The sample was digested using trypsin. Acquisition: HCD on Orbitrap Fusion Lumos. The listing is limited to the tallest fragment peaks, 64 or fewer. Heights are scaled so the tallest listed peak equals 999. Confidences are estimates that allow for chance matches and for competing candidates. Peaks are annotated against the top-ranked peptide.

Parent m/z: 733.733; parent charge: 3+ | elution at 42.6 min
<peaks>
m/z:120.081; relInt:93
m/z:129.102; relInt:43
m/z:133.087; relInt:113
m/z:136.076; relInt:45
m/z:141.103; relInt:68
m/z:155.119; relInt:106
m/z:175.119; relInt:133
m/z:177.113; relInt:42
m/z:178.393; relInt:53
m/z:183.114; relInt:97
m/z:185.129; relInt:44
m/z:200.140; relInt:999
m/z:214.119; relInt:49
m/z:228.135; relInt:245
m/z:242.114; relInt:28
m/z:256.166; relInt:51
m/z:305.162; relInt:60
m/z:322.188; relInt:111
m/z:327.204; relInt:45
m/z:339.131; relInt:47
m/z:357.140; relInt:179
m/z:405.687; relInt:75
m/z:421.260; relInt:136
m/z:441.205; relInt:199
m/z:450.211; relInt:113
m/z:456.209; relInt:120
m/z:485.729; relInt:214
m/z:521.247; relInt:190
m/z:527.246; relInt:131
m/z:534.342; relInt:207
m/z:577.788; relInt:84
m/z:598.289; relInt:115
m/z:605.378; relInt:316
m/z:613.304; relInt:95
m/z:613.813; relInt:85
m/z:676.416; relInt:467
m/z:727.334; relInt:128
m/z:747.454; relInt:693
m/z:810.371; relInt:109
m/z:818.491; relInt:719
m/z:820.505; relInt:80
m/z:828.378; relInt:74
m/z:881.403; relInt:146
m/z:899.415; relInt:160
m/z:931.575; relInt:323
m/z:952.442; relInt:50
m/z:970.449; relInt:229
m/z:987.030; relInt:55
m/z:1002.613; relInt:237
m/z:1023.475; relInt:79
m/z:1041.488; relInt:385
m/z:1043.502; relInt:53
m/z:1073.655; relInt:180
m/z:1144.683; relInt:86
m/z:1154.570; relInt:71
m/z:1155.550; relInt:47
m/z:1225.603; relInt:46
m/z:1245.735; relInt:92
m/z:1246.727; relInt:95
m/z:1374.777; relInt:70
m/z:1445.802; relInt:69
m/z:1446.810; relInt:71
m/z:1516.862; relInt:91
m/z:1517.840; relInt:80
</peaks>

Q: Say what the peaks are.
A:
120.08: imm. F
175.12: y1+
185.13: internal-AL
200.14: a2+
214.12: internal-AAA
228.14: b2+
242.11: internal-PGS
256.17: internal-AAL
305.16: y2-NH3+
322.19: y2+
327.20: internal-AAAL
357.14: internal-PGSD
421.26: y3+
456.21: internal-PGSDV
527.25: internal-PGSDVA
534.34: y4+
605.38: y5+
676.42: y6+
747.45: y7+
818.49: y8+
931.58: y9+
1002.61: y10+
1073.66: y11+
1144.68: y12+
1245.74: y13+
1374.78: y14+
1516.86: y16+

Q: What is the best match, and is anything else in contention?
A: NIPGSDVAAETAAALAAAAIVFR (0.99)

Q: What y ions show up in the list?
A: y1, y2, y3, y4, y5, y6, y7, y8, y9, y10, y11, y12, y13, y14 and y16.

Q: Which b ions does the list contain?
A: b2.